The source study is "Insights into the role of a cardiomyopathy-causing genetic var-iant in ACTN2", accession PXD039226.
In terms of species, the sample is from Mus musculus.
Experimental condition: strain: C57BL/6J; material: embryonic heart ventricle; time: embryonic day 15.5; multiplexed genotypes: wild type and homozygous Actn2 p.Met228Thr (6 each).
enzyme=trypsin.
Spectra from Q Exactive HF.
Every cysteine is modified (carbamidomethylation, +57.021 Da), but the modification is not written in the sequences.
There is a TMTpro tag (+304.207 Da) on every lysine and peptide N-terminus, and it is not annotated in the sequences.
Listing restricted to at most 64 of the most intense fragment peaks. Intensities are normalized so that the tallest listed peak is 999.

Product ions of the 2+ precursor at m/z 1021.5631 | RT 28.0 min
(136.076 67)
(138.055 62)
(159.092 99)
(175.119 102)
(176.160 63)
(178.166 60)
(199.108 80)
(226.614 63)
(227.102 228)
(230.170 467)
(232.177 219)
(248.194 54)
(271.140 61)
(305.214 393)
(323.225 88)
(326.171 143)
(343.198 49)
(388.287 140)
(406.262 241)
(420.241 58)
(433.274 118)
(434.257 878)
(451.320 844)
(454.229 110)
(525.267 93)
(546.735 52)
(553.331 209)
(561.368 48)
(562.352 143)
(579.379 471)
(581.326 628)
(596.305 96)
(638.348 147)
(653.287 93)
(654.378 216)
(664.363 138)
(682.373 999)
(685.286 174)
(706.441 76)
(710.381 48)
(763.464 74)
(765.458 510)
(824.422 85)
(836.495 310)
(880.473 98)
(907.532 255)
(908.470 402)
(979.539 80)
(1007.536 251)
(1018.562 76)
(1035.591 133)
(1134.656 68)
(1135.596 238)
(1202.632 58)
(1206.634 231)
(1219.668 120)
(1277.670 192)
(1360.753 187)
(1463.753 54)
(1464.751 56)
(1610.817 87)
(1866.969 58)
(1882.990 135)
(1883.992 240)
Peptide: EFTPEVQAAWQK, very high
Modified residues: only the fixed ones
Molecular formula: C82[13C]14H146N18[15N]4O26
Calculated monoisotopic mass: 2041.1130 Da
Intensity explained: 75%
Bonds covered: 10 of 11
Protein match: Hemoglobin subunit beta-H1 (Hbb-bh1, P04444)
Location: 122-133
Order taken from the database: P4-E5
What each peak is:
(136.076 67) <n/a>
(138.055 62) <n/a>
(159.092 99) <immonium W>
(175.119 102) <n/a>
(176.160 63) <n/a>
(178.166 60) <n/a>
(199.108 80) <internal-TP>
(226.614 63) <n/a>
(227.102 228) <internal-PE>
(230.170 467) <n/a>
(232.177 219) <n/a>
(248.194 54) <n/a>
(271.140 61) <internal-QAA>
(305.214 393) <cleaved tag>
(323.225 88) <n/a>
(326.171 143) <internal-PEV>
(343.198 49) <n/a>
(388.287 140) <n/a>
(406.262 241) <a1>
(420.241 58) <n/a>
(433.274 118) <n/a>
(434.257 878) <b1>
(451.320 844) <y1>
(454.229 110) <internal-PEVQ>
(525.267 93) <internal-PEVQA>
(546.735 52) <n/a>
(553.331 209) <a2>
(561.368 48) <y2-H2O>
(562.352 143) <y2-NH3>
(579.379 471) <y2>
(581.326 628) <b2>
(596.305 96) <internal-PEVQAA>
(638.348 147) <n/a>
(653.287 93) <n/a>
(654.378 216) <a3>
(664.363 138) <b3-H2O>
(682.373 999) <b3>
(685.286 174) <n/a>
(706.441 76) <n/a>
(710.381 48) <n/a>
(763.464 74) <n/a>
(765.458 510) <y3>
(824.422 85) <n/a>
(836.495 310) <y4>
(880.473 98) <a5>
(907.532 255) <y5>
(908.470 402) <b5>
(979.539 80) <a6>
(1007.536 251) <b6>
(1018.562 76) <y6-NH3>
(1035.591 133) <y6>
(1134.656 68) <y7>
(1135.596 238) <b7>
(1202.632 58) <n/a>
(1206.634 231) <b8>
(1219.668 120) <n/a>
(1277.670 192) <b9>
(1360.753 187) <y9>
(1463.753 54) <b10>
(1464.751 56) <b10 isotope>
(1610.817 87) <n/a>
(1866.969 58) <n/a>
(1882.990 135) <n/a>
(1883.992 240) <n/a>